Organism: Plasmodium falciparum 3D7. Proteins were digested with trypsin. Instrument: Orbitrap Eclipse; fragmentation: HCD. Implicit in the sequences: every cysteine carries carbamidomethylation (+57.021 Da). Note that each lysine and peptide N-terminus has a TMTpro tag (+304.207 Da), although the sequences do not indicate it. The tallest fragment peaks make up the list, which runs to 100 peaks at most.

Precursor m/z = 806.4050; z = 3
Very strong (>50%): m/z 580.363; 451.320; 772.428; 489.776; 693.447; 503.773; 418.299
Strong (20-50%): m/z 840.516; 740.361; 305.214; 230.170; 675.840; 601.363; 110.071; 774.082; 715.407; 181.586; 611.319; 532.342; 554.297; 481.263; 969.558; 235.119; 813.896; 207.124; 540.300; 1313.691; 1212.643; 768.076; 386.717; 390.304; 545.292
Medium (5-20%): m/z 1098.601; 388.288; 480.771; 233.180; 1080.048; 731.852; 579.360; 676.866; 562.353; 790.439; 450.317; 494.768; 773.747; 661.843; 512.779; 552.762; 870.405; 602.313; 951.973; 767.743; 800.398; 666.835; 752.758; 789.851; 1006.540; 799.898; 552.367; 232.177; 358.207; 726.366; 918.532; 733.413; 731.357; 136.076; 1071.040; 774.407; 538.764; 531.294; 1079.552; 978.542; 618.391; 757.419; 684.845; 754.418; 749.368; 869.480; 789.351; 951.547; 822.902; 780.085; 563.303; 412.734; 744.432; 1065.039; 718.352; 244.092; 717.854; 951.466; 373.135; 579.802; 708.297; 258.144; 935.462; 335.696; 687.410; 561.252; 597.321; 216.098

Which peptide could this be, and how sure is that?
* INS(+79.97)NGPHTNEEFIEK: secure

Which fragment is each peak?
y1 451.320
y2 580.363
y3 693.447
y4 840.516
y5 969.558
y6 1098.601
y7 1212.643
y8 1313.691
y10^2+ 774.407
b1 418.299
b2 532.342
b5 870.405
b7^2+ 552.762
b11^2+ 789.351
y2-H2O 562.353
y5-H2O 951.547
y14-H3PO4^2+ 951.466
b3-H3PO4 601.363
b4-H3PO4 715.407
b5-H3PO4 772.428
b6-H3PO4 869.480
b7-H3PO4 1006.540
b7-H3PO4^2+ 503.773
b8-H3PO4^2+ 554.297
b9-H3PO4^2+ 611.319
b10-H3PO4^2+ 675.840
b11-H3PO4^2+ 740.361
b12-H3PO4^2+ 813.896
a1 390.304
precursor-H3PO4^3+ 773.747
precursor-H2O^3+ 800.398
internal-PH-CO 207.124
internal-TN 216.098
internal-PH 235.119
internal-NE 244.092
internal-NEE 373.135
internal-PHTNEE 708.297
H immonium 110.071
cleaved tag 305.214
precursor-H3PO4^3+ isotope 774.082
b11^2+ isotope 789.851
y14-H3PO4^2+ isotope 951.973

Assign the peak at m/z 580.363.
The identity of the m/z 580.363 peak is y2: the last 2 residues (EK), charge 1+.